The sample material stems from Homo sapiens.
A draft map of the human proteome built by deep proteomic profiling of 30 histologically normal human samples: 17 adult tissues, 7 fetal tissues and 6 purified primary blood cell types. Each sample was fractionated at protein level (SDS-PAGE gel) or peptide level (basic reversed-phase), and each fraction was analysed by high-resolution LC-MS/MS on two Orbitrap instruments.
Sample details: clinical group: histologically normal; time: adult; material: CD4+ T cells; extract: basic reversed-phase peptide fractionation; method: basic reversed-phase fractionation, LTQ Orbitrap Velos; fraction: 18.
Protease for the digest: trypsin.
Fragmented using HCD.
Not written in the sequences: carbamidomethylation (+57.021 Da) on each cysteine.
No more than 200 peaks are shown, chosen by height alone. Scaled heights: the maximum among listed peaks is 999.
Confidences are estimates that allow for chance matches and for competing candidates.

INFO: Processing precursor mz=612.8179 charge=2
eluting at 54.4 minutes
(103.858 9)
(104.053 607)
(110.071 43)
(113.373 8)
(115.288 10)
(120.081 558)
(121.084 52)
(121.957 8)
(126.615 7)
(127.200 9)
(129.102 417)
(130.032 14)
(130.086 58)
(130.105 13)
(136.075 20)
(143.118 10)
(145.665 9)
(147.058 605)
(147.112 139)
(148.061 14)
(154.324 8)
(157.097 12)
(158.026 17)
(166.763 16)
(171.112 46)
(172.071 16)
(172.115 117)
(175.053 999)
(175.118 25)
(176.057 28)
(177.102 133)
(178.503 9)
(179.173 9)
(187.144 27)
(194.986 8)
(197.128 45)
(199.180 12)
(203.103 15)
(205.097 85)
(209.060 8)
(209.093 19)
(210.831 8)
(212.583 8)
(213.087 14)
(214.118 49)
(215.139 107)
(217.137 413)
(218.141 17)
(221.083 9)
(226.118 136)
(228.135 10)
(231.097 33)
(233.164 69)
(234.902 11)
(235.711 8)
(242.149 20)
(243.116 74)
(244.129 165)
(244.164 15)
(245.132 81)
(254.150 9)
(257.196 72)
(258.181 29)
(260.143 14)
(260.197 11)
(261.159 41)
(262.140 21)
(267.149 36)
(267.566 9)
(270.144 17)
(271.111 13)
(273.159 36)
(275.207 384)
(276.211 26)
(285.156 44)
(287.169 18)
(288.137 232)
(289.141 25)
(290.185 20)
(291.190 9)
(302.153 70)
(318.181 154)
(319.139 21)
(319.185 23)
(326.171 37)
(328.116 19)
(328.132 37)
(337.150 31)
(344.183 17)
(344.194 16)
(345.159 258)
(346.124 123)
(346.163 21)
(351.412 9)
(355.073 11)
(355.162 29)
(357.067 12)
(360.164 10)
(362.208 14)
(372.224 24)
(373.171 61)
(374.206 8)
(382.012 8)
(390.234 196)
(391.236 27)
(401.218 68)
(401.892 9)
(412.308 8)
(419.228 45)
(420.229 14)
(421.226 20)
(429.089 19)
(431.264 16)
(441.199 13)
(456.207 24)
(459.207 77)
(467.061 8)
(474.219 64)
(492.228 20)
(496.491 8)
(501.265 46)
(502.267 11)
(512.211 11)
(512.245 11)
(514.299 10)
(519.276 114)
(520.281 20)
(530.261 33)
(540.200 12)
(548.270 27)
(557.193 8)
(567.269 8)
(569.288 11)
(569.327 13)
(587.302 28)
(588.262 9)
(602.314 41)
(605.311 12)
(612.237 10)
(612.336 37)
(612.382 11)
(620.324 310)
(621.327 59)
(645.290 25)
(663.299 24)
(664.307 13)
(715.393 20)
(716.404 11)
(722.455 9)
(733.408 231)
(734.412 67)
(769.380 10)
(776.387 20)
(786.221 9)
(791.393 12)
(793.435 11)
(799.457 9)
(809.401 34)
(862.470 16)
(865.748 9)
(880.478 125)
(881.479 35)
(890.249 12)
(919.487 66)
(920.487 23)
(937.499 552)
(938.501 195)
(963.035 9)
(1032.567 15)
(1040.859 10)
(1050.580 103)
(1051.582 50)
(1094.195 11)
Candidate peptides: {"(+43.01)-MIGFLTEDKK": "99%"}
Mods: carbamylation on the N-terminus
Explained intensity: 79%
Bonds covered: 9 of 9
From protein: T-cell surface glycoprotein CD3 gamma chain (CD3G, P09693)
Position in protein: 61-70
Species: Homo sapiens
Annotated peaks: 175.05 b_1, 104.05 immonium M, 147.06 a_1, 120.08 immonium F, 937.50 y_8, 129.10 y_1-18, 275.21 y_2, 620.32 y_5, 345.16 b_3, 288.14 b_2, 733.41 y_6, 390.23 y_3, 938.50 y_8 13C, 244.13 internal-DK, 318.18 internal-IGF, 147.11 y_1, 177.10 internal-GF-28, 880.48 y_7, 346.12 internal-TED, 519.28 y_4, 215.14 internal-LT, 1050.58 y_9, 205.10 internal-GF, 459.21 internal-LTED, 257.20 y_2-18, 302.15 y_5-17^2, 233.16 internal-FL-28, 734.41 y_6 13C, 919.49 y_8-18, 474.22 b_4-18, 373.17 internal-EDK, 621.33 y_5 13C, 130.09 y_1-17, 121.08 immonium F 13C, 1051.58 y_9 13C, 501.27 y_4-18, 171.11 internal-IG, 197.13 internal-LT-18, 419.23 internal-GFLT, 602.31 y_5-18, 261.16 internal-FL, 326.17 internal-LTE-18, 881.48 y_7 13C, 231.10 internal-TE, 355.16 internal-EDK-18, 258.18 y_2-17, 176.06 b_1 13C, 587.30 b_5-18, 391.24 y_3 13C, 187.14 internal-LT-28, 276.21 y_2 13C, 289.14 b_2 13C, 372.22 y_3-18, 319.19 internal-IGF 13C, 920.49 y_8-18 13C, 346.16 b_3 13C, 715.39 y_6-18, 520.28 y_4 13C, 492.23 b_4, 328.12 internal-TED-18, 344.18 internal-LTE, 431.26 internal-IGFL, 344.19 internal-FLT-18, 862.47 y_7-18, 1032.57 y_9-18, 203.10 internal-TE-28, 213.09 internal-TE-18, 362.21 internal-FLT, 148.06 a_1 13C, 260.14 a_2, 420.23 internal-GFLT 13C, 130.11 y_1-18 13C, 605.31 b_5, 502.27 y_4-18 13C, 143.12 internal-IG-28